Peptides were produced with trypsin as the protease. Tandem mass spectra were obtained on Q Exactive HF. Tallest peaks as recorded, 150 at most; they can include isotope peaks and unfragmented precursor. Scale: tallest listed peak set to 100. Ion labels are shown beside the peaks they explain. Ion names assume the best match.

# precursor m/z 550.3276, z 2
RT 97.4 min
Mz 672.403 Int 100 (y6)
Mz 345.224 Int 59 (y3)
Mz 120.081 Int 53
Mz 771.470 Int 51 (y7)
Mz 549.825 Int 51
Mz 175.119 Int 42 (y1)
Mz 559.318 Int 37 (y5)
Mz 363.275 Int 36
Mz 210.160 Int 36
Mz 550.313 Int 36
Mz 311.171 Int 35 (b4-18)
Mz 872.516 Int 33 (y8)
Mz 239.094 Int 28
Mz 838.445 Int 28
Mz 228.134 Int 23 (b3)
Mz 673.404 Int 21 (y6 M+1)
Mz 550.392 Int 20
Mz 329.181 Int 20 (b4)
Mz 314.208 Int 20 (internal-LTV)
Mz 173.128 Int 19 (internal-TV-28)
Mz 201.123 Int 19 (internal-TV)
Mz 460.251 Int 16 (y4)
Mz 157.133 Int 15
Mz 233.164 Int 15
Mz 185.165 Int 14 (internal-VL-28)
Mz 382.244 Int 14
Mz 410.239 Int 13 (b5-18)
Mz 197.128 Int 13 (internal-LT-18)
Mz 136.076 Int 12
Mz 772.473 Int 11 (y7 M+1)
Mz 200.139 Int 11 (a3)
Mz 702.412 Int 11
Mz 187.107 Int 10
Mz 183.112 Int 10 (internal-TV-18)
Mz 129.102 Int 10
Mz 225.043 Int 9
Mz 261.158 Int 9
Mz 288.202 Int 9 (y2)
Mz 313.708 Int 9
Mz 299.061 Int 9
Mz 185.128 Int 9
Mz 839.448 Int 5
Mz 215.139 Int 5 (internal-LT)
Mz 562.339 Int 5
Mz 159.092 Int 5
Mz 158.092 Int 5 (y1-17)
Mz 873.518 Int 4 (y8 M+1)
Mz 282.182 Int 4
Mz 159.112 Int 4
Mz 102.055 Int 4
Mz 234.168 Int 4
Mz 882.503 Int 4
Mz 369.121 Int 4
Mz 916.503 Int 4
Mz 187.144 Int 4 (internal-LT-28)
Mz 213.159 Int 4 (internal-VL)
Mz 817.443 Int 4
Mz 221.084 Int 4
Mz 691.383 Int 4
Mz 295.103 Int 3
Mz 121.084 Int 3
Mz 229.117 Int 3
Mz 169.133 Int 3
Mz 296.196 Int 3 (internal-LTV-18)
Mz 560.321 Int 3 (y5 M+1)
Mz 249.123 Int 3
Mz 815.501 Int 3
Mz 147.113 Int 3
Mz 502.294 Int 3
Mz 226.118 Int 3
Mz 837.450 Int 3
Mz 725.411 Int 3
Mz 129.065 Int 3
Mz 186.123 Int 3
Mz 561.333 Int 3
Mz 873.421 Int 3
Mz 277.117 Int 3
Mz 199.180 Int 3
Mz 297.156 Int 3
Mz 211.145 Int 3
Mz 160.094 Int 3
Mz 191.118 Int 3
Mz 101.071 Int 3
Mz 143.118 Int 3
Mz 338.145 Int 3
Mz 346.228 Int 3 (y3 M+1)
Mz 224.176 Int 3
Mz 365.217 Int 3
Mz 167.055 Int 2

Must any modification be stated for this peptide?
Yes, the peptide has deamidation on N8.

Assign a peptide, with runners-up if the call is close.
1. GGLTVLVN(deam)GIR, firm

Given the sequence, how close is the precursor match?
Compared with the calculated m/z (550.3271), the error amounts to +0.9 ppm.

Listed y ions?
y1, y2, y3, y4, y5, y6, y7 and y8.

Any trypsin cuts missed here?
No.